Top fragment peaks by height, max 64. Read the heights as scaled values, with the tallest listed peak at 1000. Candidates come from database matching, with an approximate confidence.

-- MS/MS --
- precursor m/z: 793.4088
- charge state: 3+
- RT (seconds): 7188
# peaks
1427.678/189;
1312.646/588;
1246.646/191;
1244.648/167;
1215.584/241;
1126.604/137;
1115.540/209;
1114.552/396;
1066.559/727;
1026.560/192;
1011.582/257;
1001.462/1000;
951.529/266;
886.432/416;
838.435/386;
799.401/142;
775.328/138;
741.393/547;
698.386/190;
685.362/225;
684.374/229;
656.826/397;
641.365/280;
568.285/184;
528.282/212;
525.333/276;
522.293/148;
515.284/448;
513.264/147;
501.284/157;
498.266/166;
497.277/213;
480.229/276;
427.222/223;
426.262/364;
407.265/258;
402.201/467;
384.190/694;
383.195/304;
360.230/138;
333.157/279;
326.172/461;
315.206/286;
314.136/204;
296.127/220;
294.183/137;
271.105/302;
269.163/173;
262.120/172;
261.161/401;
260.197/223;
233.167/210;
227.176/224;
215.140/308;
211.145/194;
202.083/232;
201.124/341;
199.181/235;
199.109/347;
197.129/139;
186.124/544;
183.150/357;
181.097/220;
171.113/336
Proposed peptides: not identified
Measured neutral mass: 2377.205 Da

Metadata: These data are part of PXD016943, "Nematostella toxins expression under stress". Organism(s): Nematostella vectensis. Recorded for this sample: material: whole polyps (3 females pooled); strain: North Carolina population; treatment: control (20 °C, normal conditions). Peptides were produced with trypsin as the protease. Setup: Q Exactive, HCD.